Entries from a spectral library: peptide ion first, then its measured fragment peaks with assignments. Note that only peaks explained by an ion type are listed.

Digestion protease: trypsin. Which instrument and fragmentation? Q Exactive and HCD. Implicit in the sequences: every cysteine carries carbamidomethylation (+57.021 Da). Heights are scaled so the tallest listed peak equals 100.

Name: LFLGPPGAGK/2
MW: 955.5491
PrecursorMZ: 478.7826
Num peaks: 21
70.066 21 Imm-P
84.082 7 Imm-K-NH3
86.097 100 Imm-L/I
120.081 50 Imm-F
129.102 15 y1-H2O+
130.086 3 y1-NH3+
143.118 8 internal-LG-CO
147.113 5 y1+
155.082 4 internal-GP
171.113 5 internal-LG
186.124 5 y2-H2O+
233.165 77 a2+
261.160 49 b2+
263.653 9 y6++
318.181 3 internal-FLG
380.194 5 internal-PPGAG
429.247 6 y5+
526.299 31 y6+
583.320 47 y7+
696.405 49 y8+
843.474 6 y9+
Certainty: 99%